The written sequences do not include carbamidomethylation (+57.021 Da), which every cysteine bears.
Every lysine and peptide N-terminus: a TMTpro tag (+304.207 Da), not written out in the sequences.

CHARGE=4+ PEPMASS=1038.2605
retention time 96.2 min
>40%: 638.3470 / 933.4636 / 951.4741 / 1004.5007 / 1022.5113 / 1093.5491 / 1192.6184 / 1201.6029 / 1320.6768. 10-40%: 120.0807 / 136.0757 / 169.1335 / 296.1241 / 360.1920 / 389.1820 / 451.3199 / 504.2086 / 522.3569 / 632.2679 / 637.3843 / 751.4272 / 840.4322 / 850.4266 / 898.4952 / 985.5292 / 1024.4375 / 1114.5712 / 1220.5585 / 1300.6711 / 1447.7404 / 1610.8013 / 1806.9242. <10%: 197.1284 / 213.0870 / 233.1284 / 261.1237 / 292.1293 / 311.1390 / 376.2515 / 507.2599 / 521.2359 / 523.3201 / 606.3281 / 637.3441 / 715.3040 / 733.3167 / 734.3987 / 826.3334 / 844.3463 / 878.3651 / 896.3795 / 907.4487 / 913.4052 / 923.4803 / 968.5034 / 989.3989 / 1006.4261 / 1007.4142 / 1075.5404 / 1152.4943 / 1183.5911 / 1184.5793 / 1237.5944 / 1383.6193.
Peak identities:
451.32,y1
522.36,y2
637.38,y3
751.43,y4
898.50,y5
985.53,y6
1114.57,y7
1201.60,y8
1300.67,y9
1447.74,y10
1610.80,y11
1806.92,y13
376.25,b1
523.32,b2
638.35,b3
850.43,b5
951.47,b6
1022.51,b7
1093.55,b8
1192.62,b9
1320.68,b10
734.40,y4-17
968.50,y6-17
1183.59,y8-18
1184.58,y8-17
933.46,b6-18
1004.50,b7-18
1075.54,b8-18
923.48,a6
169.13,int. PV-28
197.13,int. PV
213.09,int. DP
233.13,int. PY-28
261.12,int. PY
292.13,int. YQ
311.14,int. YF
360.19,int. PVY
389.18,int. QPY
504.21,int. PYQD
507.26,int. PVYF
521.24,int. QTYQ
606.33,int. PVYFV
632.27,int. PYQDQ
733.32,int. PYQDQT
120.08,immonium F
136.08,immonium Y
Proposed peptide: AFDPDTAAVQPYQDQTYQPVYFVSESFNDAK
Conf.: high, 99%
Lower-ranked matches: n/a
Mods: only the fixed ones
Precursor error: -0.3 ppm
Intensity explained: 87%
Bond coverage: 21 of 30
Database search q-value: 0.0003
Taxon: Rattus norvegicus
Order taken from the database: P4-D5, P11-Q18, P19-V20

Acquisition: Sample origin: Rattus norvegicus. The digestion used trypsin. Acquisition was done on Q Exactive HF.